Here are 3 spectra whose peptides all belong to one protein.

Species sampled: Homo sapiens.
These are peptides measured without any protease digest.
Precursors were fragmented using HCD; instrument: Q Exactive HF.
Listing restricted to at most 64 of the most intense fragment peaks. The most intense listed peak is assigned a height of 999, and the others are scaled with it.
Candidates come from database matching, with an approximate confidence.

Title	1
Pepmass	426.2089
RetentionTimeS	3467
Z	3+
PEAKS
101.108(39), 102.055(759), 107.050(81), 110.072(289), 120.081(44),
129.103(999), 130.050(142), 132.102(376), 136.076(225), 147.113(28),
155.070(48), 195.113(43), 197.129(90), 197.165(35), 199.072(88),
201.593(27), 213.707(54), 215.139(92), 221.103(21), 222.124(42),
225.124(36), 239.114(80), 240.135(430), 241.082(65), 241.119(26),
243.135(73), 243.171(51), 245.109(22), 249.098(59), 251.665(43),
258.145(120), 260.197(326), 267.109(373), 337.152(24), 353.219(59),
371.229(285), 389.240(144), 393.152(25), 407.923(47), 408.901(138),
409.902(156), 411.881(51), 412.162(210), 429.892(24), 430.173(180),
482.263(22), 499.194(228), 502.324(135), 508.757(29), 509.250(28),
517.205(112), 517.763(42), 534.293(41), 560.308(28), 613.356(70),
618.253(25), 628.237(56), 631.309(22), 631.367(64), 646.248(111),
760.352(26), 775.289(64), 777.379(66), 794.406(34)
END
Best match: HEYSEELEKL
Probability: 0.99
Also possible: none close
Fragment matches:
Imm-K	101.108
Imm-E	102.055
Imm-H	110.072
y1+	132.102
Imm-Y	136.076
EL-CO internal	215.139
EL-H2O internal	225.124
a2+	239.114
EK-H2O internal	240.135
EL internal	243.135
y2-NH3+	243.171
b2-H2O+	249.098
y4++	251.665
EK internal	258.145
y2+	260.197
b2+	267.109
y3-H2O+	371.229
y3+	389.240
b3-H2O+	412.162
b3+	430.173
b4-H2O+	499.194
y4+	502.324
b4+	517.205
y5-H2O+	613.356
a5+	618.253
b5-H2O+	628.237
y5+	631.367
b5+	646.248
b6+	775.289

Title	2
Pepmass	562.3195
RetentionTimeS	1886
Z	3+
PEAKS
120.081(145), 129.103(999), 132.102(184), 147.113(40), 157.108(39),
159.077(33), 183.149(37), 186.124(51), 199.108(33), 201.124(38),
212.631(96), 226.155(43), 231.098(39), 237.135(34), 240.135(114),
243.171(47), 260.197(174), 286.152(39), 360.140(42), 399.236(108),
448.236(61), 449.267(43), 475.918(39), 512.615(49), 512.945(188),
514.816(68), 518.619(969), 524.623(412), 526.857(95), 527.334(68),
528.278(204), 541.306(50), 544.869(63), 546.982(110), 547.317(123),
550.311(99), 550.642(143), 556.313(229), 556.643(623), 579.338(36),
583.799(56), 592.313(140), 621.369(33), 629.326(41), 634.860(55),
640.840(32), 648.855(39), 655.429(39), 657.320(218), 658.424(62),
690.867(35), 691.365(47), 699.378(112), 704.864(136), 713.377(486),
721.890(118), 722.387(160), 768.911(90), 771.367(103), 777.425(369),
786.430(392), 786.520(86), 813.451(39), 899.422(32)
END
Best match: REIEENQKRIEKL
Probability: 0.99
Also possible: none close
Fragment matches:
y1+	132.102
y2-NH3+	243.171
y2+	260.197
b2+	286.152
b3+	399.236
y8++	514.816
KRIE internal	527.334
b4+	528.278
prec-H2O+++	556.313
prec-NH3+++	556.643
y9++	579.338
b9-NH3++	583.799
b9++	592.313
a5+	629.326
b10++	648.855
b5+	657.320
y5+	658.424
b11-NH3++	704.864
b11++	713.377
b12-NH3++	768.911
b6+	771.367
b12++	777.425
y6+	786.520
b7+	899.422

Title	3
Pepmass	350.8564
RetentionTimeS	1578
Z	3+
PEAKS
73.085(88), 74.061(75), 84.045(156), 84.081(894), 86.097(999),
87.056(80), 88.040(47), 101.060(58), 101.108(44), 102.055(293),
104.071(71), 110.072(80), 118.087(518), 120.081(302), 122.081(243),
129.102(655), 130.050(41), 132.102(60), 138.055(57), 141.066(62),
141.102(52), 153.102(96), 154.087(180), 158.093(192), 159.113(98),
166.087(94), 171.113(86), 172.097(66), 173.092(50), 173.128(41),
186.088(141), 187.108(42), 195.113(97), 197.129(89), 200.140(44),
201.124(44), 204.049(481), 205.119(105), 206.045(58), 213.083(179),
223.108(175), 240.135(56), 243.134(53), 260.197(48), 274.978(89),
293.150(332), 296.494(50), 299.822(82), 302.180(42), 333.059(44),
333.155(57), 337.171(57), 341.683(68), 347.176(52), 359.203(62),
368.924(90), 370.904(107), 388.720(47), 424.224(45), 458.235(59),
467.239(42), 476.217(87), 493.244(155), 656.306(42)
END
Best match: KAM[+15.9949]EKLESV
Probability: 0.99
Also possible: none close
Fragment matches:
Imm-E-H2O	84.045
Imm-K-NH3	84.081
Imm-L/I	86.097
a1+	101.108
Imm-E	102.055
y1+	118.087
y2-H2O+	187.108
b2+	200.140
y2+	205.119
b3+	347.176
b6++	359.203
b8-H2O++	458.235
b8++	467.239
b4+	476.217

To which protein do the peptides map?
Structural maintenance of chromosomes protein 1A (SMC1A, Q14683).

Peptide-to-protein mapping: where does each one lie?
HEYSEELEKL (115-124), REIEENQKRIEKL (426-438), KAMEKLESV (1026-1034).

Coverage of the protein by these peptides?
A total of 32 of 1233 residues (3%).